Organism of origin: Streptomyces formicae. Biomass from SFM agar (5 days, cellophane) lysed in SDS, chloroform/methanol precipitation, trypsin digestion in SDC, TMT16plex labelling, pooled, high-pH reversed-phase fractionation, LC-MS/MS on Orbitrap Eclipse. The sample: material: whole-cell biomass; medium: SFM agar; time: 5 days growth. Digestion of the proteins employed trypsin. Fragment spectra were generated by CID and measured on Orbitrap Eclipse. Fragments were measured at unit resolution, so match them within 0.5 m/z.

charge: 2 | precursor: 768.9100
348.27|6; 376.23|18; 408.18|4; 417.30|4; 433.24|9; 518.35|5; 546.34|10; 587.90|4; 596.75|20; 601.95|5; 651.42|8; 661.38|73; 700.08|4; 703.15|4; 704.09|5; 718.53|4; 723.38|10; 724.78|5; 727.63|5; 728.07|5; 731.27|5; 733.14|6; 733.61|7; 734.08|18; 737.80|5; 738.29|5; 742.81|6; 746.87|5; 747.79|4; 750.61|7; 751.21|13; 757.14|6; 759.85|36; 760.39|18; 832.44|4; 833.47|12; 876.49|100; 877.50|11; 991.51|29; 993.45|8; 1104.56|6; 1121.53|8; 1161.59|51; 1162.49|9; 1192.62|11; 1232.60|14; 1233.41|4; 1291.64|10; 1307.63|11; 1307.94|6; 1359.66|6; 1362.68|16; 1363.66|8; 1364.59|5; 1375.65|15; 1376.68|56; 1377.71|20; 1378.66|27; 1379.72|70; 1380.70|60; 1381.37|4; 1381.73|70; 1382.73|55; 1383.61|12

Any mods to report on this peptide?
Yes, this peptide carries a TMTpro tag on the N-terminus and carbamidomethylation on C7.

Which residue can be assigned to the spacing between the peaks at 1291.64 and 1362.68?
The observed gap, 71.04, agrees with the residue mass of alanine (A), 71.04.

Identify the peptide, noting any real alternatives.
[TMTpro]-AGLDTAC[Carbamidomethyl]QAVAR (99%)

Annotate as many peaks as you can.
a1	348.27
b1	376.23
b2	433.24
a3	518.35
b3	546.34
b4	661.38
precursor-18^2+	759.85
b6	833.47
y8	876.49
y8 isotope	877.50
y9	991.51
b7	993.45
b8	1121.53
y11	1161.59
y11 isotope	1162.49
b9	1192.62
b10	1291.64
b11	1362.68
b11 isotope	1363.66

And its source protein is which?
Uncharacterized protein (KY5_3497c, A0A291QAL7), residues 548 to 559.

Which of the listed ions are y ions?
y8, y9 and y11.

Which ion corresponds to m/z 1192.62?
The ion observed at m/z 1192.62 is b9. It represents the first 9 residues (AGLDTACQA), charge 1+.

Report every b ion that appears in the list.
b1, b2, b3, b4, b6, b7, b8, b9, b10 and b11.